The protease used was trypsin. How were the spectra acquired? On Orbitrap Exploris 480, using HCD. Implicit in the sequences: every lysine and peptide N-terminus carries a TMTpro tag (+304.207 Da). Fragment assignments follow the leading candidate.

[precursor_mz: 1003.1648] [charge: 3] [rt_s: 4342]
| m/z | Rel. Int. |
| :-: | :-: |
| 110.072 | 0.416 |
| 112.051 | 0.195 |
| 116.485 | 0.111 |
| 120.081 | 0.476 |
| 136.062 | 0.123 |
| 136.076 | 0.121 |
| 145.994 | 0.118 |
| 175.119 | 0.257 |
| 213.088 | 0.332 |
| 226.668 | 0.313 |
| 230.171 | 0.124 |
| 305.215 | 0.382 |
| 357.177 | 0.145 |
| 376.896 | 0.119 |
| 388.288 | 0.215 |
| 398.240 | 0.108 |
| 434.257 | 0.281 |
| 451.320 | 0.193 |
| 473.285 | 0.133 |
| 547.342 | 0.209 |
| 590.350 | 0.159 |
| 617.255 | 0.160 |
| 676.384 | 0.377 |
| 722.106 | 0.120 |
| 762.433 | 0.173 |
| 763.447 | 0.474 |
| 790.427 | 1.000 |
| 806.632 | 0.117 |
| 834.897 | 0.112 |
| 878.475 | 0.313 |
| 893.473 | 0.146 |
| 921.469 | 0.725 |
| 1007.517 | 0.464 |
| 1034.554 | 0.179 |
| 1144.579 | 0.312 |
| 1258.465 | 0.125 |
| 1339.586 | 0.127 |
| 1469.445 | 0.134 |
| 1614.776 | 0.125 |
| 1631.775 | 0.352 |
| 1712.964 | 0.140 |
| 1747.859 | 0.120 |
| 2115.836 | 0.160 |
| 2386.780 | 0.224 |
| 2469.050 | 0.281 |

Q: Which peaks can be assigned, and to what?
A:
| m/z | ion |
|---|---|
| 175.119 | y1 |
| 763.447 | y6 |
| 878.475 | y7 |
| 1007.517 | y8 |
| 1144.579 | y9 |
| 1631.775 | y13 |
| 434.257 | b1 |
| 547.342 | b2 |
| 676.384 | b3 |
| 790.427 | b4 |
| 921.469 | b5 |
| 1034.554 | b6 |
| 762.433 | a4 |
| 893.473 | a5 |
| 213.088 | int DP |
| 357.177 | int IEN |
| 110.072 | Imm-H |
| 120.081 | Imm-F |
| 305.215 | cleaved tag |

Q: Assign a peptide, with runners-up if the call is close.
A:
1. EIENMILNDPDFQHEDLNFLTR [confident]

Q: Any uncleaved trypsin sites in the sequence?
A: There are none.

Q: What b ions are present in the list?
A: b1, b2, b3, b4, b5 and b6.

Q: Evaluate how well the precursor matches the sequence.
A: theoretical_mz=1003.1645; error=+0.3 ppm.